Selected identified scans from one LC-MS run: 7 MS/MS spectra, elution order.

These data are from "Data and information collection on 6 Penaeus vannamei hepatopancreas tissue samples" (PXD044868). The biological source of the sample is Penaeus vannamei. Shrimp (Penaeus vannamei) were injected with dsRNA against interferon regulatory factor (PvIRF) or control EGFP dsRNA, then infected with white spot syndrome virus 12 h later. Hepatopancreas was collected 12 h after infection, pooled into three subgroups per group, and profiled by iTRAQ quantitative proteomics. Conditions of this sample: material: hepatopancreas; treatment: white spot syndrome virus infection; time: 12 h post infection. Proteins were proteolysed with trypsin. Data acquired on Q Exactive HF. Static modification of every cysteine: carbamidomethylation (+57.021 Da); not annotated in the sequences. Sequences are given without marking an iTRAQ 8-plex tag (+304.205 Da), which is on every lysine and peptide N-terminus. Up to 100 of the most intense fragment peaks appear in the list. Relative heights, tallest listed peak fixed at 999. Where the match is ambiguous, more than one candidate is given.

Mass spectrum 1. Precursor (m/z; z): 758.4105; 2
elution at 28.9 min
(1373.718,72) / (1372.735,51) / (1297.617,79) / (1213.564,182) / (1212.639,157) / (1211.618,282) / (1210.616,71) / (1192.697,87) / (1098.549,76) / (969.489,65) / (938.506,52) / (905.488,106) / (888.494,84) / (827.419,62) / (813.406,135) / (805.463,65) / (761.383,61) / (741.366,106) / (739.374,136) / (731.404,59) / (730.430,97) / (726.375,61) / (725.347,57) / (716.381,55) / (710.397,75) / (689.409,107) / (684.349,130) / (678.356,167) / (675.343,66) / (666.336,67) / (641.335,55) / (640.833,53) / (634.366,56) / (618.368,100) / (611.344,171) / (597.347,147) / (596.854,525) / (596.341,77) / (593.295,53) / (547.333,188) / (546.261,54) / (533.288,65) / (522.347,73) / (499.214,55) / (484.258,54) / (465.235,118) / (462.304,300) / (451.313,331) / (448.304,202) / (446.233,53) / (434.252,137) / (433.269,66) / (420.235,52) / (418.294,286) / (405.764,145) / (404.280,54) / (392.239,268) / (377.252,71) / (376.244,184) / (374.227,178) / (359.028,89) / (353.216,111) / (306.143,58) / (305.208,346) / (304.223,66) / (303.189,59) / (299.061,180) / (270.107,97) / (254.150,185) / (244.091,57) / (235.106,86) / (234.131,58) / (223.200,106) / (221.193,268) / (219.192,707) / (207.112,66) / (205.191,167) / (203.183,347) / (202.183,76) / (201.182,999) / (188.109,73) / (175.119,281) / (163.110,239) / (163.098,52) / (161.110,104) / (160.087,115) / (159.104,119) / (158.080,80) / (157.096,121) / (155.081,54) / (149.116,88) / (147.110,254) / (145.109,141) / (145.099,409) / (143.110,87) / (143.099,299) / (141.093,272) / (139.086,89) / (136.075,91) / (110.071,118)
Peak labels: 451.313 y1+, 611.344 y2+, 726.375 y3+, 827.419 y4+, 969.489 y6+, 1098.549 y7+, 418.294 b1+, 547.333 b2+, 618.368 b3+, 689.409 b4+, 905.488 b6+, 305.208 cleaved tag
Call: LEAATDCK, probability 90%

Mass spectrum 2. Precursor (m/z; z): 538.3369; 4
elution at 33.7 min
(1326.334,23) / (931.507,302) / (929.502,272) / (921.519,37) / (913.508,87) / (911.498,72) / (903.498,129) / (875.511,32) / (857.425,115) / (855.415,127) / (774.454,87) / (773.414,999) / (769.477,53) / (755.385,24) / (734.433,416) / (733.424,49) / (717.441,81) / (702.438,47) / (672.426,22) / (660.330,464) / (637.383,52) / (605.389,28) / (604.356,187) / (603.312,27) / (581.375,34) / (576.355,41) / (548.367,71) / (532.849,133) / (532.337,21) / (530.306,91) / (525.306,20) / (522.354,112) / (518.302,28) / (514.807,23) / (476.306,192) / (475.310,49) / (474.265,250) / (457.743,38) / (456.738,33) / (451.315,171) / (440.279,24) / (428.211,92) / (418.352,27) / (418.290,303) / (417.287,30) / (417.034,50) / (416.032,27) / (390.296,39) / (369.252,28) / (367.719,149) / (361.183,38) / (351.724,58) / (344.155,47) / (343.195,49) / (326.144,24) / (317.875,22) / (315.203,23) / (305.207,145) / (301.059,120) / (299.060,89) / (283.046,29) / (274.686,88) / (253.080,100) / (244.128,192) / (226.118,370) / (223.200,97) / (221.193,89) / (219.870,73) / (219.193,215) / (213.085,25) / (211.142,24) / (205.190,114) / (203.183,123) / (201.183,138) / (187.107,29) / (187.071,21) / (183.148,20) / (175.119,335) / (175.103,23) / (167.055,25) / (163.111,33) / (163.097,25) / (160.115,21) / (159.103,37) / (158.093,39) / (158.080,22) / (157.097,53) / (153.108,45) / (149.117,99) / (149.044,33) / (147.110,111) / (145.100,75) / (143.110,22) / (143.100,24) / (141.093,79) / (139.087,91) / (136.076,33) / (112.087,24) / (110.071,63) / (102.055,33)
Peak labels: 451.315 y1+, 548.367 y2+, 274.686 y2++, 605.389 y3+, 702.438 y4+, 351.724 y4++, 476.306 b3++, 532.849 b4++, 581.375 b5++, 672.426 b7-H2O++, 717.441 precursor+++
Call: KVDIPISSPGPK, probability 90%

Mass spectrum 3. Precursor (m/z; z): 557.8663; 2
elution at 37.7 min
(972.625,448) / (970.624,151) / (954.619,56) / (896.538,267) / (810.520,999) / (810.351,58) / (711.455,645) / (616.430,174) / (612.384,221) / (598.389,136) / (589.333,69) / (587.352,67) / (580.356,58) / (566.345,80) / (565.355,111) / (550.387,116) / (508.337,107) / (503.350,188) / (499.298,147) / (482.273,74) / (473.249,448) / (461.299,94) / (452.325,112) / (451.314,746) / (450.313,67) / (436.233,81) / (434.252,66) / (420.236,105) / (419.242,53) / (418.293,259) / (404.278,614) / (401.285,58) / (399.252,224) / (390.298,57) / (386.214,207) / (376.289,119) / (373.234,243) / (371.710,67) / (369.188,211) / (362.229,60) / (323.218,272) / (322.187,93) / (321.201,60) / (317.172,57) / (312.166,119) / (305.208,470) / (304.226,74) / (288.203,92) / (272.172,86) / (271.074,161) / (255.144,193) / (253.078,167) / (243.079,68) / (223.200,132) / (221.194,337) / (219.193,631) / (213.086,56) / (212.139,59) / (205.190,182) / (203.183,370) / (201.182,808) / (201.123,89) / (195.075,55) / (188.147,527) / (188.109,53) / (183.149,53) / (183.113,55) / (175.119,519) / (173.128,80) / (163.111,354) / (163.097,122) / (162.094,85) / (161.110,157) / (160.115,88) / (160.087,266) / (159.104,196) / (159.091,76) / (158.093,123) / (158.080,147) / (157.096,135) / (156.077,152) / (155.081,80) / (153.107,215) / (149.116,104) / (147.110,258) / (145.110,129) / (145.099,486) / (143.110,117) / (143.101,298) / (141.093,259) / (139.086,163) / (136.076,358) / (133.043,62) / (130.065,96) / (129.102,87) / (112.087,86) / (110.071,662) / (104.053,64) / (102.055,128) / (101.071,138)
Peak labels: 175.119 y1+, 272.172 y2+, 386.214 y4+, 499.298 y5+, 612.384 y6+, 711.455 y7+, 404.278 b1+, 503.350 b2+, 616.430 b3+, 158.093 y1-NH3+, 255.144 y2-NH3+, 312.166 y3-NH3+, 369.188 y4-NH3+, 482.273 y5-NH3+, 376.289 a1+, 112.087 imm. R-NH3
Call: VVLIGGPR, probability 99%

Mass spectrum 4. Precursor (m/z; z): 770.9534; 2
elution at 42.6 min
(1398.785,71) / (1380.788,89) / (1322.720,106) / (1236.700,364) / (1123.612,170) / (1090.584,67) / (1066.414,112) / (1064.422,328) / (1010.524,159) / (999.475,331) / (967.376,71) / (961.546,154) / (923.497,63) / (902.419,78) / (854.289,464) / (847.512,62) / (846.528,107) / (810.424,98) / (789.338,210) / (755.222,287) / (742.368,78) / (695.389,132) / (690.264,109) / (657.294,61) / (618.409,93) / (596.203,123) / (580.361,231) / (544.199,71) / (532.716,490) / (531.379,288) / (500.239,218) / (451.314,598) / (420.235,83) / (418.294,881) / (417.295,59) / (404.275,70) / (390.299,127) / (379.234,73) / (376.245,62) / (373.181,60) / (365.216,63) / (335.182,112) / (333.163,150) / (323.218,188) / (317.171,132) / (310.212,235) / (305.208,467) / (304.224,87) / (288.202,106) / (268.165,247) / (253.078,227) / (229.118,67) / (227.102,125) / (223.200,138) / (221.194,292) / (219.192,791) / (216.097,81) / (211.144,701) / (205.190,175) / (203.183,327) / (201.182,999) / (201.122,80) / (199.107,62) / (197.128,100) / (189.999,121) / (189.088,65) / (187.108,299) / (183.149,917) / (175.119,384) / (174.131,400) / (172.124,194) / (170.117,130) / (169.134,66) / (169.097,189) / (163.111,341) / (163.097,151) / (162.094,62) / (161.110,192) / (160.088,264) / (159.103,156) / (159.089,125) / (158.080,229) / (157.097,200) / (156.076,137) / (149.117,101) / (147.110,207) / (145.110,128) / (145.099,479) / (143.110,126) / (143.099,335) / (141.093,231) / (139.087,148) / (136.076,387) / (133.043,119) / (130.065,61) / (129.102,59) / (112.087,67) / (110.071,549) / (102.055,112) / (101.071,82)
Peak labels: 451.314 y1+, 580.361 y2+, 695.389 y3+, 810.424 y4+, 923.497 y5+, 1010.524 y6+, 1123.612 y7+, 418.294 b1+, 531.379 b2+, 618.409 b3+, 846.528 b5+, 961.546 b6+, 1090.584 b7+, 390.299 a1+, 102.055 imm. E
Call: LLSLDDEK, probability 99%

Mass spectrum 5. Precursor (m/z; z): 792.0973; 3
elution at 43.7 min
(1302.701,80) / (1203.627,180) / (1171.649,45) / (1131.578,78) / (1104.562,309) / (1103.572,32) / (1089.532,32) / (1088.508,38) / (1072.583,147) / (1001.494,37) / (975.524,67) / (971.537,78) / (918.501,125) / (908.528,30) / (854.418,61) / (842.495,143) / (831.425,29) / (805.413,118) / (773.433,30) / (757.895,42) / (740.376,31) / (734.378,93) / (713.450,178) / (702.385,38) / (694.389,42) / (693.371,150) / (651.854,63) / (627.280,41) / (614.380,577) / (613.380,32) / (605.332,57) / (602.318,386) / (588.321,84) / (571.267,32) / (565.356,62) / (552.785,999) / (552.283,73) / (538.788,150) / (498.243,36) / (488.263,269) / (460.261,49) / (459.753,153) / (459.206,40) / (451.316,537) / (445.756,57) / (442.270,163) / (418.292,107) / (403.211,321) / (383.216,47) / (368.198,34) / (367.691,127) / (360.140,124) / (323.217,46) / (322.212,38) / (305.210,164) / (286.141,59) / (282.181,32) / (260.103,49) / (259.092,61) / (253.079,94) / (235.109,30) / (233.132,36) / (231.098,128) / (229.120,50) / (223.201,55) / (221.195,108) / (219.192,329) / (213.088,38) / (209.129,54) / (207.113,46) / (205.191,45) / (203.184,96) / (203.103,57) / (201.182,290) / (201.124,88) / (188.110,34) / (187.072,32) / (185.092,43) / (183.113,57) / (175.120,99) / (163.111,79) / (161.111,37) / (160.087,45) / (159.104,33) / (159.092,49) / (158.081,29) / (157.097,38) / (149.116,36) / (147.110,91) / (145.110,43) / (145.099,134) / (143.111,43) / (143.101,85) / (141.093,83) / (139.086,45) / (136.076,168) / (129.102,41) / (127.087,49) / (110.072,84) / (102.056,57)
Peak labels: 451.316 y1+, 614.380 y2+, 713.450 y3+, 842.495 y4+, 971.537 y5+, 1072.583 y6+, 1171.649 y7+, 442.270 b1+, 605.332 b2+, 734.378 b3+, 367.691 b3++, 805.413 b4+, 403.211 b4++, 918.501 b5+, 459.753 b5++, 975.524 b6+, 488.263 b6++, 1104.562 b7+, 552.785 b7++, 1203.627 b8+, 602.318 b8++, 1302.701 b9+, 651.854 b9++, 831.425 b12++, 693.371 b10-H2O++, 757.895 b11-H2O++, 183.113 internal VT-H2O, 187.072 internal GE, 201.124 internal VT, 203.103 internal TE-CO, 213.088 internal TE-H2O, 229.120 internal EV, 231.098 internal TE, 259.092 internal EE, 286.141 internal GEV, 360.140 internal TEE, 459.206 internal VTEE, 102.056 imm. E, 110.072 imm. H, 136.076 imm. Y, 305.210 cleaved tag
Call: HYEALGEVVTEEVYK, probability 99%

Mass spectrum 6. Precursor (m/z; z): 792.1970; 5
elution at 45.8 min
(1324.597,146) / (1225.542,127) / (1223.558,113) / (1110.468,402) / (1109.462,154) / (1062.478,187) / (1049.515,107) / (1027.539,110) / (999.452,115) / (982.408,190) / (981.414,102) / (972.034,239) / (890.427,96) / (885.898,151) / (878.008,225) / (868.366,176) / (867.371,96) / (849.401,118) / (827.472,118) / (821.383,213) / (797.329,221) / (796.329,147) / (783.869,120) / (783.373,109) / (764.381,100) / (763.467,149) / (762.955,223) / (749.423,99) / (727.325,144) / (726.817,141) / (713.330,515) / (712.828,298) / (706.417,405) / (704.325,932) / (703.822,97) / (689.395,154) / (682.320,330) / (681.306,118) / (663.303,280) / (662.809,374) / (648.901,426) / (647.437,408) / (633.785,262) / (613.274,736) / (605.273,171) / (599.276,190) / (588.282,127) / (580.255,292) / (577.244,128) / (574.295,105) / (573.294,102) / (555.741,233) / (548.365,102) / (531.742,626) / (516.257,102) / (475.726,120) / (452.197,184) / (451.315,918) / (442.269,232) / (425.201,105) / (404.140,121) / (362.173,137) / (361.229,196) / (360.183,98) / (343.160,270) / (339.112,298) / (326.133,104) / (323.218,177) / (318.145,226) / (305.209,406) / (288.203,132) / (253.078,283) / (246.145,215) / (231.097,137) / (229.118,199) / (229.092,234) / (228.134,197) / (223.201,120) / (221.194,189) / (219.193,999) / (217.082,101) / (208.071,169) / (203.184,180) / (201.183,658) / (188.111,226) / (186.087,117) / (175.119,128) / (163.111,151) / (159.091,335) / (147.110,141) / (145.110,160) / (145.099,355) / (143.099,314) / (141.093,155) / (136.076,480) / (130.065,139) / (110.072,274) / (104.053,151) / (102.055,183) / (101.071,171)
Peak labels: 451.315 y1+, 647.437 y3+, 648.901 y6++, 442.269 b1+, 890.427 b5+, 1062.478 b7+, 531.742 b7++, 1225.542 b8+, 613.274 b8++, 1324.597 b9+, 662.809 b9++, 713.330 b10++, 704.325 b10-H2O++, 821.383 b12-H2O++, 885.898 b13-H2O++, 999.452 b15-H2O++, 101.071 imm. Q, 102.055 imm. E, 104.053 imm. M, 110.072 imm. H, 136.076 imm. Y
Call: HGFEDGDYVTFSEVQGMTELNGCKPVK, probability 90%

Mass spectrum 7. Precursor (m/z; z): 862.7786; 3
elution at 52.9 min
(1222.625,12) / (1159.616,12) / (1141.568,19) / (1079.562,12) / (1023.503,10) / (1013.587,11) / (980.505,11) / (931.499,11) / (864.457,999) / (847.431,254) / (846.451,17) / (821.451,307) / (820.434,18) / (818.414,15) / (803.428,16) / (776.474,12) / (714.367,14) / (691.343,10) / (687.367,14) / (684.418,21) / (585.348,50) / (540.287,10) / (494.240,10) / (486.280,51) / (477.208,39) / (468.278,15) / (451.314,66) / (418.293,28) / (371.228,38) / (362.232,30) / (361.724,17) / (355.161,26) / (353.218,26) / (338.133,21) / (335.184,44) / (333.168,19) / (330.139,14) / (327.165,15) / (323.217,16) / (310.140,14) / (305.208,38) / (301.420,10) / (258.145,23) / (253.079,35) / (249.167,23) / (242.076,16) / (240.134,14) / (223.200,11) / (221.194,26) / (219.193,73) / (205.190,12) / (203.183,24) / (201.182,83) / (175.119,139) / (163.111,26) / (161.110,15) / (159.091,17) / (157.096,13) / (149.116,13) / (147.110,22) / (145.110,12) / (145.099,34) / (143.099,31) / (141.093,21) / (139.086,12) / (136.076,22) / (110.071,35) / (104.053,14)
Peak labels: 451.314 y1+, 361.724 y3++, 714.367 y9++, 362.232 b1+, 687.367 b4+, 818.414 b5+, 931.499 b6+, 1159.616 b8+, 353.218 y3-NH3++, 820.434 y4-NH3+, 104.053 imm. M, 159.091 imm. W
Call: GPNNMIIDTMTAWDRDK, probability 90%